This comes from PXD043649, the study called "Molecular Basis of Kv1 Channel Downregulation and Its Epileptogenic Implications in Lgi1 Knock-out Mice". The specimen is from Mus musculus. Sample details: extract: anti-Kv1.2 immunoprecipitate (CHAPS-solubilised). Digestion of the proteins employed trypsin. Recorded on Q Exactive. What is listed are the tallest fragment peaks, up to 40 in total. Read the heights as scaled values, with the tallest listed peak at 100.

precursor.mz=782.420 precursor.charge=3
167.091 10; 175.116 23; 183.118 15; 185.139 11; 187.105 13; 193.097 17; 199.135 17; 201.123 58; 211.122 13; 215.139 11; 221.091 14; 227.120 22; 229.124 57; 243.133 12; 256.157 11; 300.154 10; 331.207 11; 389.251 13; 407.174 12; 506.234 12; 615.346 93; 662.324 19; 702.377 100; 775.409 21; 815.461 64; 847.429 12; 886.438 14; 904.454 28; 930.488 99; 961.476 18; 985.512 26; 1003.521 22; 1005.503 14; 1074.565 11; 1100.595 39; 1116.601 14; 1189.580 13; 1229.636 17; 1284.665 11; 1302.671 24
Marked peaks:
| m/z | ion |
|---|---|
| 389.251 | y3 |
| 615.346 | y5 |
| 702.377 | y6 |
| 815.461 | y7 |
| 930.488 | y8 |
| 1100.595 | y10 |
| 1229.636 | y11 |
| 847.429 | b7 |
| 904.454 | b8 |
| 1003.521 | b9 |
| 1116.601 | b10 |
| 1302.671 | b12 |
| 886.438 | b8-H2O |
| 985.512 | b9-H2O |
| 1284.665 | b12-H2O |
| 201.123 | a2 |
| 215.139 | int(IT) |
| 243.133 | int(LE) |
| 300.154 | int(LEG) |
| 506.234 | int(PDH(cam)V) |
| 662.324 | int(PDH(cam)VGV) |
Possible identities:
1. EVLPDH(cam)VGVLEGIDLSPEITR, probability 0.25
2. EVLPD(cam)HVGVLEGIDLSPEITR, probability 0.25
3. E(cam)VLPDHVGVLEGIDLSPEITR, probability 0.20
Too few site-determining ions to place the modification firmly.
Measured neutral mass: 2344.238 Da